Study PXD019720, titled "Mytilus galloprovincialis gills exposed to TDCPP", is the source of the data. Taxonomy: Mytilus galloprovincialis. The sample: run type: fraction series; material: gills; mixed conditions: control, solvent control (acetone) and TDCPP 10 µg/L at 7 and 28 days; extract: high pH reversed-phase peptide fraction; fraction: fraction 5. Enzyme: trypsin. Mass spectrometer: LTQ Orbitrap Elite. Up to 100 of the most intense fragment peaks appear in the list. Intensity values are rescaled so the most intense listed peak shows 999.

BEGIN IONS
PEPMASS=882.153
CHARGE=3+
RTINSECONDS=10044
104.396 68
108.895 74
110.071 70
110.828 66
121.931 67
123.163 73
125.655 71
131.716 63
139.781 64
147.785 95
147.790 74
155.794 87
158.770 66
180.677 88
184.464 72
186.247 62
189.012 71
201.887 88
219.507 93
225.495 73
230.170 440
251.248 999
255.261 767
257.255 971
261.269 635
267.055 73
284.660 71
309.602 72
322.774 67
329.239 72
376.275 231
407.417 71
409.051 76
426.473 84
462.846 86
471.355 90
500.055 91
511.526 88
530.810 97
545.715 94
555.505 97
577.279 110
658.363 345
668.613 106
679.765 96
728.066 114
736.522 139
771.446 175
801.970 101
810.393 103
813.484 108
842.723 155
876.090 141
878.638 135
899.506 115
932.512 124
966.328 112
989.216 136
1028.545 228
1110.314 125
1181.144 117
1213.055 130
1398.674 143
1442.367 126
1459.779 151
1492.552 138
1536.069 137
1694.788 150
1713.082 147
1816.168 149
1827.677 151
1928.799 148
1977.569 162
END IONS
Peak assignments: y1 +K(tmt) (376.28); b1 +(tmt)-V (329.24); b4 +AEE (658.36); b5 +L (771.45); b6 +Q (899.51); b7 +E (1028.55); tag ion (230.17)
Match: (tmt)-VAEELQEYLNNTDK(tmt)YK(tmt)
How sure: 90%
PTMs: a TMT 6/10/11-plex tag on the N-terminus, a TMT 6/10/11-plex tag on K14 and a TMT 6/10/11-plex tag on K16
Elemental formula: C110[13C]12H193N24[15N]3O37
Calculated mass: 2643.4364 Da
Share of listed intensity explained: 14%
Backbone bonds with an ion: 6 of 15
Species: Mytilus galloprovincialis
Residues whose order the peaks leave open: A2-E4, Y8-Y15